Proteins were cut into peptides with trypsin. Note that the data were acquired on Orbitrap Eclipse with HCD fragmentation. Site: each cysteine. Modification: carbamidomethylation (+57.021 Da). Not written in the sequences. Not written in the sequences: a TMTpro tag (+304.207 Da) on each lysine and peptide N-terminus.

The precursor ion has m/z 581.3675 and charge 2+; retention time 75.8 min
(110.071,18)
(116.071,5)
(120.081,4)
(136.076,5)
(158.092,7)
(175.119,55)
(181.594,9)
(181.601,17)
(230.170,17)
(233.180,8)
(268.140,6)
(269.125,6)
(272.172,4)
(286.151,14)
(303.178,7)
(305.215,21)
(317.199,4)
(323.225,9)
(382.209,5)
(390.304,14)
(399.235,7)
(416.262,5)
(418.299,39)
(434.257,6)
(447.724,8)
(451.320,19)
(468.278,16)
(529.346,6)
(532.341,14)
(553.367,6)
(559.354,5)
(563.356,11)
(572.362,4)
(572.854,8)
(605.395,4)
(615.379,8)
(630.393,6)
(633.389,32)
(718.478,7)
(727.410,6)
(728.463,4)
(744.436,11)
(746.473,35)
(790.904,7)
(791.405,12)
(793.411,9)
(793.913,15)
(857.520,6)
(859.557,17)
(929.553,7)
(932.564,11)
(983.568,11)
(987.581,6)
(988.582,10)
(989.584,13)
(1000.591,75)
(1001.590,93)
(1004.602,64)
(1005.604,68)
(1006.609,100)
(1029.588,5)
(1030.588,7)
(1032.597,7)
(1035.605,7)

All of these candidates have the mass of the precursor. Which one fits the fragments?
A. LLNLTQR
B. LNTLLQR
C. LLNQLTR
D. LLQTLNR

LNTLLQR (B). b and y ions matched to peaks: 5 for A, 11 for B, 3 for C and 3 for D.

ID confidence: very strong
Interpreted peaks: y1+ at 175.119; y2+ at 303.178; y3+ at 416.262; y4+ at 529.346; y5+ at 630.393; y6+ at 744.436; b1+ at 418.299; b2+ at 532.341; b3+ at 633.389; b4+ at 746.473; b5+ at 859.557; y1-NH3+ at 158.092; y2-NH3+ at 286.151; y3-NH3+ at 399.235; y6-NH3+ at 727.410; b3-H2O+ at 615.379; b4-H2O+ at 728.463; a1+ at 390.304; a3+ at 605.395; a4+ at 718.478; parent-H2O++ at 572.362; parent-NH3++ at 572.854; intact tag at 305.215